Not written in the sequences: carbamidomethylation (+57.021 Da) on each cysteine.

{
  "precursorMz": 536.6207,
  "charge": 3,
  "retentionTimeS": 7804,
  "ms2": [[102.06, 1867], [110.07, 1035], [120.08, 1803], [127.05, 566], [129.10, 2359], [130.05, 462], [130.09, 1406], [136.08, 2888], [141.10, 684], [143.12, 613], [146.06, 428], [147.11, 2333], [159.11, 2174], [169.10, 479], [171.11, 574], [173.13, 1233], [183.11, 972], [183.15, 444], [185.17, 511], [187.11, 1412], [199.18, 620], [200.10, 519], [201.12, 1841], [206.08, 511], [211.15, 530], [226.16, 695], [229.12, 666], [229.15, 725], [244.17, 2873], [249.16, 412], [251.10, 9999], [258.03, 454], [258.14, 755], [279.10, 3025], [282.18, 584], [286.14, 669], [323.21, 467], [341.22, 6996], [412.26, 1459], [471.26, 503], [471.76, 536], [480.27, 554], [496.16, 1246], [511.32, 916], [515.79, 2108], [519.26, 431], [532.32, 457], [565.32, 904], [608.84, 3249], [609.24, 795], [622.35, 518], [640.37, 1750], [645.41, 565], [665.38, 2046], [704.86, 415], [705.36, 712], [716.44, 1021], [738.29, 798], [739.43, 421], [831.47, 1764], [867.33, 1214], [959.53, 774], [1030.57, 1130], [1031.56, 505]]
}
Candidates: {"DYLSVAQDALRTQK": 0.99}
Mods: none
Formula: C69H114N20O24
Precursor mass error: +5.5 ppm
Measured neutral mass: 1606.840 Da
Order not fixed by the main ion series: D1-Y2, R11-Q13
Fragment ions:
147.11  y1
532.32  y4
645.41  y5
323.21  y5^2+
716.44  y6
831.47  y7
959.53  y8
480.27  y8^2+
1030.57  y9
515.79  y9^2+
565.32  y10^2+
608.84  y11^2+
665.38  y12^2+
279.10  b2
129.10  y1-H2O
130.09  y1-NH3
258.14  y2-NH3
471.26  y8-H2O^2+
471.76  y8-NH3^2+
251.10  a2
143.12  internal-VA-CO
159.11  internal-SV-CO
169.10  internal-SV-H2O
171.11  internal-VA
173.13  internal-LS-CO
183.11  internal-LS-H2O
187.11  internal-SV
200.10  internal-AQ
201.12  internal-LS
136.08  imm(Y)

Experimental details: Source species: Homo sapiens. Conditions of this sample: method: Q Exactive, LC-MS/MS. The proteins underwent trypsin digestion. Fragmented by HCD.